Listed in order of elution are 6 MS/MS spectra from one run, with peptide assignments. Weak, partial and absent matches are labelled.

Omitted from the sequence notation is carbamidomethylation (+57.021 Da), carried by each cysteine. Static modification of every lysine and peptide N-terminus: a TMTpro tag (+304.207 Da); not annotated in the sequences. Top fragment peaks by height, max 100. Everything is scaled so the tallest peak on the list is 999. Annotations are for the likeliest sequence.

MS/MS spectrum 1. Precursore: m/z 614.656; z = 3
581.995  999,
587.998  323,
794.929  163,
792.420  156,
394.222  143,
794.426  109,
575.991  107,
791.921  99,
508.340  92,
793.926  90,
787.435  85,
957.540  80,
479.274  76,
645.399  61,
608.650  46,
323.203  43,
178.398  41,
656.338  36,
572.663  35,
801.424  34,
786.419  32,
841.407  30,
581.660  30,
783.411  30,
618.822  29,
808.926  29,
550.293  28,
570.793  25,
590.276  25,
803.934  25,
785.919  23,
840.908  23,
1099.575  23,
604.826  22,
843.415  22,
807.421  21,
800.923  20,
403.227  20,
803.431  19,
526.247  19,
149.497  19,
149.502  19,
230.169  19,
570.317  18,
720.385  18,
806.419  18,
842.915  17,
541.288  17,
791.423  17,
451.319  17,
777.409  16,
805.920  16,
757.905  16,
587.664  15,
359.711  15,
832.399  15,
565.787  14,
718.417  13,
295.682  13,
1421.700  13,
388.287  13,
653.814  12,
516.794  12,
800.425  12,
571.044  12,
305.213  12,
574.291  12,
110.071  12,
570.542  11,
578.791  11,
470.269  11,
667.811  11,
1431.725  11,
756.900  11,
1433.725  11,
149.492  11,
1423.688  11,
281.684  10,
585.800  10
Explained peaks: 451.319 y1, 508.340 y2, 645.399 y3, 323.203 y3^2, 957.540 y6, 479.274 y6^2, 295.682 b2^2, 718.417 b3, 359.711 b3^2, 667.811 b8^2, 470.269 y6-H2O^2, 787.435 b4-H3PO4, 394.222 b4-H3PO4^2, 526.247 b6-H2O^2, 1099.575 b7-H3PO4, 550.293 b7-H3PO4^2, 590.276 b7-H2O^2, 618.822 b8-H3PO4^2, 581.995 parent-H3PO4^3, 608.650 parent-H2O^3, 110.071 Imm-H, 305.213 intact tag
Leading candidate: REQS(+79.97)PSQHGK (99%)
Intensity explained: 48% | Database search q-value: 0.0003 | Observed mass: 1840.946 Da

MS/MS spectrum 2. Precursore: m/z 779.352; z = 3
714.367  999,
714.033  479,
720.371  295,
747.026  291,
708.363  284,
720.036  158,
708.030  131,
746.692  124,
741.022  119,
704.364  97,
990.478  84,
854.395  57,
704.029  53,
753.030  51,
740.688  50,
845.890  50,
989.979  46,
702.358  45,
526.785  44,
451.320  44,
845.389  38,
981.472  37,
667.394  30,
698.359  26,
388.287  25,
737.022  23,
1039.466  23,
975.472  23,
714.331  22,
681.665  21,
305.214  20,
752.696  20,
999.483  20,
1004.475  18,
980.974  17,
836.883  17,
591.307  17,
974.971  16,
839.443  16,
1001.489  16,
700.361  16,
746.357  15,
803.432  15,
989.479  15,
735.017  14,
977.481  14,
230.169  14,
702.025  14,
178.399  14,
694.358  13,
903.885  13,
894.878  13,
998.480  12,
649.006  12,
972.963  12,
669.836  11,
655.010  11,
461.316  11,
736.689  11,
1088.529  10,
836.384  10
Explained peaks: 451.320 y1, 667.394 y3, 839.443 y5, 526.785 y7^2, 591.307 y8^2, 461.316 b1, 803.432 b5-H3PO4, 746.692 parent-H3PO4^3, 305.214 intact tag, 747.026 parent-H3PO4^3 13C
Leading candidate: REGS(+79.97)SS(+79.97)SEGRGDTDK (20%); else REGSS(+79.97)SS(+79.97)EGRGDTDK (15%); else REGS(+79.97)SSS(+79.97)EGRGDTDK (15%); else REGSS(+79.97)S(+79.97)SEGRGDTDK (15%)
The doubt is over which residue is modified.
Observed mass: 2335.034 Da

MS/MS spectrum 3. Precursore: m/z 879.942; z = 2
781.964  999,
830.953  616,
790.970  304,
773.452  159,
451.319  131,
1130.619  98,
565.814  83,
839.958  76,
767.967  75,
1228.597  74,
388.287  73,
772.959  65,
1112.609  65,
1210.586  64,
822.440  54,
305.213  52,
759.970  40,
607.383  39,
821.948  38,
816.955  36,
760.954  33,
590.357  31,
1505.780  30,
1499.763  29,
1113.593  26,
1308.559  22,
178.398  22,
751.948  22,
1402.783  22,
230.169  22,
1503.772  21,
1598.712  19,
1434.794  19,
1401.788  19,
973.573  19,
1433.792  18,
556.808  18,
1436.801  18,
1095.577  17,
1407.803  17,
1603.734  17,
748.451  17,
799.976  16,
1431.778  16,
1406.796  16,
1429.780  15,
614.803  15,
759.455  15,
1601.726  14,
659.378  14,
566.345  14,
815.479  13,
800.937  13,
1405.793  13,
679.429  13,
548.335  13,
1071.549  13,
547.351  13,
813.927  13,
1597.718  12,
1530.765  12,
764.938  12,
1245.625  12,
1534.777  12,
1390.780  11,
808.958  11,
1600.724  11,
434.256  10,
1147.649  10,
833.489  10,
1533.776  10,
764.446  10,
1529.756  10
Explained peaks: 451.319 y1, 566.345 y2, 679.429 y3, 434.256 b1, 590.357 b2, 1308.559 b7, 548.335 y2-H2O, 748.451 y4-H3PO4, 1071.549 y6-H3PO4, 659.378 b3-H3PO4, 815.479 b4-H3PO4, 1210.586 b7-H3PO4, 830.953 parent-H3PO4^2, 305.213 intact tag
Leading candidate: ERS(+79.97)RS(+79.97)IDK (99%)
Intensity explained: 26% | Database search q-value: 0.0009 | Observed mass: 1757.869 Da

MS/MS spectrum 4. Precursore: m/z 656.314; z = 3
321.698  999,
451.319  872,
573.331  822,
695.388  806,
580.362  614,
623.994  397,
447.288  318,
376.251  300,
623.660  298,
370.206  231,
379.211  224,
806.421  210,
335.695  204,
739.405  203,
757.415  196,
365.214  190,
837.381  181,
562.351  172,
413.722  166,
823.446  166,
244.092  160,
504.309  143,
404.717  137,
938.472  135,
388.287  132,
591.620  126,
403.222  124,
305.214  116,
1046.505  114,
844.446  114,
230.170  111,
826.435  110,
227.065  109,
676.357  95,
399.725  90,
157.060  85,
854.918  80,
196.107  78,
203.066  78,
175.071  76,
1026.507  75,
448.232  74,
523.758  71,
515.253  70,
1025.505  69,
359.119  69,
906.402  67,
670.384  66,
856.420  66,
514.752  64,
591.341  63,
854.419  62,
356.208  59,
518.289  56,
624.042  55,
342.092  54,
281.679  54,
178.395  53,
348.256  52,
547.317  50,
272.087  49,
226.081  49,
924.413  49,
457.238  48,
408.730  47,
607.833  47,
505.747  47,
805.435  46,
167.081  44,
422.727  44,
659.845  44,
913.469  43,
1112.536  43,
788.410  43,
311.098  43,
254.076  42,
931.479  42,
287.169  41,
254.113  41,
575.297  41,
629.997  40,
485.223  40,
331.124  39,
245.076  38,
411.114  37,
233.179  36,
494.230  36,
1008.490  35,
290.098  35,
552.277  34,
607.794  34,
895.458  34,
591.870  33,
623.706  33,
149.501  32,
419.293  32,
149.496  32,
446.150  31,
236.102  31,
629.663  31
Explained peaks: 451.319 y1, 580.362 y2, 695.388 y3, 823.446 y4, 938.472 y5, 1025.505 y6, 1112.536 y7, 376.251 b1, 447.288 b2, 504.309 b3, 562.351 y2-H2O, 281.679 y2-H2O^2, 805.435 y4-H2O, 806.421 y4-NH3, 403.222 y4-H2O^2, 573.331 b4-H3PO4, 670.384 b5-H3PO4, 757.415 b6-H3PO4, 837.381 b6-H2O, 844.446 b7-H3PO4, 924.413 b7-H2O, 931.479 b8-H3PO4, 1046.505 b9-H3PO4, 348.256 a1, 419.293 a2, 623.660 parent-H3PO4^3, 157.060 int(SS-H2O), 175.071 int(SS), 203.066 int(SD), 227.065 int(DE-H2O), 244.092 int(DQ), 245.076 int(DE), 272.087 int(SSD-H2O), 290.098 int(SSD), 331.124 int(SDQ), 359.119 int(DQD), 446.150 int(SDQD), 305.214 intact tag, 623.994 parent-H3PO4^3 13C, 1026.507 y6 13C
Leading candidate: AAGS(+79.97)PSSSDQDEK (98%)
Intensity explained: 59% | Observed mass: 1965.920 Da

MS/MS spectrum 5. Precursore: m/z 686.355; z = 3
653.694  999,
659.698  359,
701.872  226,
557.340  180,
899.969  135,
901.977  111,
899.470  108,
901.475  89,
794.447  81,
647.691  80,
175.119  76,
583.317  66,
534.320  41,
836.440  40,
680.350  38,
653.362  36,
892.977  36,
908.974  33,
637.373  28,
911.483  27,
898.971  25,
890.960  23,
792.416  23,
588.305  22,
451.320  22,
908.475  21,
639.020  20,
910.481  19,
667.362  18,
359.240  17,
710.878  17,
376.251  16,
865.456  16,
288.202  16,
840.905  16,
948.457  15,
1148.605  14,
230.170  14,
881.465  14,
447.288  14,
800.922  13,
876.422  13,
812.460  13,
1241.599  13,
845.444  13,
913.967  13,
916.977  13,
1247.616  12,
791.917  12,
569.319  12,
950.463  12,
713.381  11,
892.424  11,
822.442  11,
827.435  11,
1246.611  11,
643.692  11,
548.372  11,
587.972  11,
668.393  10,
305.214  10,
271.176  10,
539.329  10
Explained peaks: 175.119 y1, 288.202 y2, 359.240 y3, 557.340 y5, 892.424 y8, 376.251 b1, 447.288 b2, 534.320 b3, 881.465 b6, 583.317 b8^2, 667.362 b10^2, 271.176 y2-NH3, 539.329 y5-H2O, 713.381 y13-H3PO4^2, 792.416 y15-H3PO4^2, 1148.605 b8-NH3, 701.872 b11-H3PO4^2, 800.922 b13-H3PO4^2, 840.905 b13-H2O^2, 836.440 b14-H3PO4^2, 876.422 b14-H2O^2, 892.977 b15-H3PO4^2, 653.694 parent-H3PO4^3, 680.350 parent-H2O^3, 305.214 intact tag
Leading candidate: AASPYSQRPAS(+79.97)PTAIR (99%)
Intensity explained: 56% | Observed mass: 2056.043 Da

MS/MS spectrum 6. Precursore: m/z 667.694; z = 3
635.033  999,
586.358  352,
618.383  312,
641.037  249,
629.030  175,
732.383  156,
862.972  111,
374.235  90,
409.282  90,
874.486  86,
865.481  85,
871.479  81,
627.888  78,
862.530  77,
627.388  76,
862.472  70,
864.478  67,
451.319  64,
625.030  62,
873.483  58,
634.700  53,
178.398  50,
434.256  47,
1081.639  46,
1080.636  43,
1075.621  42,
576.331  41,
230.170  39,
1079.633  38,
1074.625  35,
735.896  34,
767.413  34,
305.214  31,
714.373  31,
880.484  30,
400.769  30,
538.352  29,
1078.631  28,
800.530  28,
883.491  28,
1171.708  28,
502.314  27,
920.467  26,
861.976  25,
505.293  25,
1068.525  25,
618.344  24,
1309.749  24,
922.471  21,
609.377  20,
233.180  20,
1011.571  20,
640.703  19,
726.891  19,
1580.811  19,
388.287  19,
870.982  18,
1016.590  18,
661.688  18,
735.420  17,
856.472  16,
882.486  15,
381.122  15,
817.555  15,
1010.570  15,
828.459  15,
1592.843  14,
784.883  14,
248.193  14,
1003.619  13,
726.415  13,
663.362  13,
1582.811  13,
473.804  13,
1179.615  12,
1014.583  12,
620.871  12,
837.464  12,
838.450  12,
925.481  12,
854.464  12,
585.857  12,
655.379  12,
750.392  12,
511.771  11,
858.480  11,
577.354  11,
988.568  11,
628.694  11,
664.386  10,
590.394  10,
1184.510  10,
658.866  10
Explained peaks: 451.319 y1, 817.555 y4, 409.282 y4^2, 473.804 y5^2, 1003.619 y6, 502.314 y6^2, 1171.708 y8, 586.358 y8^2, 434.256 b1, 505.293 b2, 576.331 b3, 663.362 b4, 1184.510 b9, 590.394 y2-NH3, 800.530 y4-NH3, 400.769 y4-NH3^2, 577.354 y8-H2O^2, 620.871 y9-H3PO4^2, 664.386 y10-H3PO4^2, 735.420 y12-H3PO4^2, 732.383 b5-H3PO4, 726.891 b12-H3PO4^2, 635.033 parent-H3PO4^3, 661.688 parent-H2O^3, 305.214 intact tag
Leading candidate: EAASS(+79.97)PAGEPLRK (99%)
Intensity explained: 42% | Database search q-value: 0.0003 | Observed mass: 2000.060 Da

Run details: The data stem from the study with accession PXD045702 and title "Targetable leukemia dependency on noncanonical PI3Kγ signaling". The biological source of the sample is Homo sapiens. Urea lysis, reduction/alkylation, LysC/trypsin digestion, TMTpro-18plex labelling, Fe-NTA phosphopeptide enrichment (mini-phos), StageTip desalting; nanoLC on Accucore C18 column, Orbitrap Fusion Lumos with FAIMSpro, high-resolution MS2. Recorded for this sample: extract: phosphopeptide enrichment (Fe-NTA). Enzyme used for proteolysis: trypsin. Instrument: Orbitrap Fusion Lumos, HCD.